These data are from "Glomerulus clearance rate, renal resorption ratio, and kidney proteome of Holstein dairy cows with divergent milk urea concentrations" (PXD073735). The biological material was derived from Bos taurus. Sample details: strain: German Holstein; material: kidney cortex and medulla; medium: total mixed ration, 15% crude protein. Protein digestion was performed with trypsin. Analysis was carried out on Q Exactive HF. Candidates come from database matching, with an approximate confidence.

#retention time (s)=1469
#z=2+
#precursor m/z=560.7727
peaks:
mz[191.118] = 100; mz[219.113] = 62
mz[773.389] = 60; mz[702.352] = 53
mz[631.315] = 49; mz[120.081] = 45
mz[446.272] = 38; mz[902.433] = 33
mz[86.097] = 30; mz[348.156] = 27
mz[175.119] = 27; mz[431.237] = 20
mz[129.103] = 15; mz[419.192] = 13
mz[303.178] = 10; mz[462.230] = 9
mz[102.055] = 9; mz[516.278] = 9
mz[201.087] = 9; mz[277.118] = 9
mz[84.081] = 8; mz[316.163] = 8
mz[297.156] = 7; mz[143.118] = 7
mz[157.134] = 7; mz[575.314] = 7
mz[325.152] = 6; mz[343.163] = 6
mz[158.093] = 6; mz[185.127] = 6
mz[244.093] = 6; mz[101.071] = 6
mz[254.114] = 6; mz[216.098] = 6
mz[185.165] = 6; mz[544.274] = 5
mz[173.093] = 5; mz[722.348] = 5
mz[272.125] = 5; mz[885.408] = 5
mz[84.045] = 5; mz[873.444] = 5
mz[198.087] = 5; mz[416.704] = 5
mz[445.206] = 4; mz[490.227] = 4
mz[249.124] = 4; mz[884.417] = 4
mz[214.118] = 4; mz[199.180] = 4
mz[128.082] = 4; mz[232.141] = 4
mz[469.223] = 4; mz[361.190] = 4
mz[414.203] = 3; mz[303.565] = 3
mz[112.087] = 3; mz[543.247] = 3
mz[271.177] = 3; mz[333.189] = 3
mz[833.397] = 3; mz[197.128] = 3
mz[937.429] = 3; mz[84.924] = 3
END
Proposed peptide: AFEAAAEQQR (99%)
Modifications: none | Molecular formula: C47H73N15O17 | Precursor error: -0.0 ppm | Share of listed intensity explained: 71% | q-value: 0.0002 | Organism: Bos taurus | Precursor neutral mass: 1119.531 Da | Peptide ends: one end was not made by the enzyme | Residues the ladder does not order: A1-F2, A6-E7
Identified fragments: [(175.119, "y1"), (303.178, "y2"), (431.237, "y3"), (631.315, "y5"), (316.163, "y5++"), (702.352, "y6"), (773.389, "y7"), (902.433, "y8"), (219.113, "b2"), (348.156, "b3"), (419.192, "b4"), (490.227, "b5"), (158.093, "y1-NH3"), (343.163, "y6-NH3++"), (884.417, "y8-H2O"), (885.408, "y8-NH3"), (191.118, "a2"), (173.093, "int EA-CO"), (201.087, "int EA"), (214.118, "int AAA"), (249.124, "int FE-CO"), (254.114, "int EAA-H2O"), (272.125, "int EAA"), (277.118, "int FE"), (84.045, "imm. E-H2O"), (101.071, "imm. Q"), (102.055, "imm. E"), (112.087, "imm. R-NH3"), (120.081, "imm. F")]